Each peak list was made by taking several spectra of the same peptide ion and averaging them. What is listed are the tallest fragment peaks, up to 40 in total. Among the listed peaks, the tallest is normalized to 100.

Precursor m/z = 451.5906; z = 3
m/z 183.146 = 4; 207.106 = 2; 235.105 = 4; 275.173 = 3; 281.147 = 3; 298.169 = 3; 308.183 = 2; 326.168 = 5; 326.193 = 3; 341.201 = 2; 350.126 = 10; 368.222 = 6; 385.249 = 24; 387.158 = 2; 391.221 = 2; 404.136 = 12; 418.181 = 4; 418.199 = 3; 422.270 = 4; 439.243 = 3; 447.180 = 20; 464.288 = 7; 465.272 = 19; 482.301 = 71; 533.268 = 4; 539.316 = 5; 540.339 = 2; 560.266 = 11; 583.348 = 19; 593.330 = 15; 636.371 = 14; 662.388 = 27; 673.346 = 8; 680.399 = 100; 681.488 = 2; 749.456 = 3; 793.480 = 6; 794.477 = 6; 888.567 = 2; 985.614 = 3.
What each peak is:
385.249: y3
482.301: y4
583.348: y5
680.399: y6
793.480: y7
235.105: b2
350.126: b3
447.180: b4
560.266: b5
673.346: b6
368.222: y3-NH3
464.288: y4-H2O
465.272: y4-NH3
662.388: y6-H2O
326.168: int. DPL
439.243: int. DPLL
Sequence: AYDPLLPTPPLR
Posterior probability: 0.99
Molecular formula: C64H101N15O17 | Theoretical neutral mass: 1351.7500 Da | Backbone bonds with an ion: 8 of 11 | Residues the ladder does not order: A1-Y2, P10-R12

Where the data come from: Source organism: Zea mays. Frag. method: CID.